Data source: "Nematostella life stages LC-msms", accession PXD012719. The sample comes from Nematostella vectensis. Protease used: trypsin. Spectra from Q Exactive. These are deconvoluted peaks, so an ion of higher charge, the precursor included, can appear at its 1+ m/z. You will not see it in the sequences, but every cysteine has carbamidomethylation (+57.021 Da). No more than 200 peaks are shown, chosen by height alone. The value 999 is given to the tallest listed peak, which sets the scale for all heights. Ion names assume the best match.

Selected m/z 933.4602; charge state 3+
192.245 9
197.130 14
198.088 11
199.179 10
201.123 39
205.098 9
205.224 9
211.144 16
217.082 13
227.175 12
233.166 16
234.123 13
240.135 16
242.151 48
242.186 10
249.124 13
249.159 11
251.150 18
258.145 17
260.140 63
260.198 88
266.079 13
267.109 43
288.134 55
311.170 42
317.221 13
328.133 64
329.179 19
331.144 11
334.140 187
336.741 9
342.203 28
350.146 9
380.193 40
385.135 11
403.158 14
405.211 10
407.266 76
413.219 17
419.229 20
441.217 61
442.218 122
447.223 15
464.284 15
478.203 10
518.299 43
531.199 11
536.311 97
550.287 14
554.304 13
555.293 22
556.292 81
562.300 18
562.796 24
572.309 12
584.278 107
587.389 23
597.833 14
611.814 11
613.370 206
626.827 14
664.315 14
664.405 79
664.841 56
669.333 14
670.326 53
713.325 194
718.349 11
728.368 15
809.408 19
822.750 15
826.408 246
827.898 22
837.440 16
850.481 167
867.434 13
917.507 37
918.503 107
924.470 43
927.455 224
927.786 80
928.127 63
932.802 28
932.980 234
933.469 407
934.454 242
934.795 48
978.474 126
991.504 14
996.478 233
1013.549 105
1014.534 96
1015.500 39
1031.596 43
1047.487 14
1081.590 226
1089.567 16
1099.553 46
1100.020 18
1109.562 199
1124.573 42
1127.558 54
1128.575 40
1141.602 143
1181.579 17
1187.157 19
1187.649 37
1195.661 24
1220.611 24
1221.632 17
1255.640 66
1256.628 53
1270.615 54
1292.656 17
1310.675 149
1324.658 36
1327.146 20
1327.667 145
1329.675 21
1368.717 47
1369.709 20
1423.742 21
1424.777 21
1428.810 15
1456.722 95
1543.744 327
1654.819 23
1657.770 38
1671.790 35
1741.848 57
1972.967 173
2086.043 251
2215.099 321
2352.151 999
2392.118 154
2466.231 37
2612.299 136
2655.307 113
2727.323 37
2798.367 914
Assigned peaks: 260.20 y2 +LK; 407.27 y3 +F; 536.31 y4 +E; 664.41 y5 +K; 850.48 y6 +W; 1013.55 y7 +Y; 1141.60 y8 +Q; 1327.67 y10 +GE; 1456.72 y11 +E; 1543.74 y12 +S; 1671.79 y13 +Q; 1972.97 y16 +TSL; 2086.04 y17 +L; 2215.10 y18 +E; 2352.15 y19 +H; 2612.30 y21 +FI; 2727.32 y22 +D; 334.14 b3 +ADF; 447.22 b4 +I; 584.28 b5 +H; 713.33 b6 +E; 826.41 b7 +L; 927.46 b8 +T; 1255.64 b11 +SLQ; 1657.77 b15; 2392.12 b20; 242.19 y2-H2O; 518.30 y4-H2O; 260.14 y4-NH3^2; 1124.57 y8-NH3; 562.30 y8-H2O^2; 562.80 y8-NH3^2; 626.83 y9-H2O^2; 827.90 y13-NH3^2; 978.47 y16-NH3^2; 996.48 b9-H2O; 1109.56 b10-H2O; 1324.66 b12-H2O; 419.23 a4; 556.29 a5; 2798.37 prec; 201.12 int. SL; 217.08 int. SE; 240.14 int. KE-H2O; 242.15 int. LQ; 251.15 int. IH; 258.15 int. KE; 267.11 int. HE; 380.19 int. IHE; 405.21 int. KEF
First choice: ADFIHELTSLQSEGEQYWKEFLK
Reliability: very high
Molecular formula: C129H188N30O40 | Theoretical neutral mass: 2797.3599 Da | Mass error: -0.4 ppm | Matched intensity: 63% | Bonds covered: 19 of 22 | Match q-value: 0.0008 | Protein match: Peptidase M16 C-terminal domain-containing protein (NEMVEDRAFT_v1g246739, A7SQB7) | Taxon: Nematostella vectensis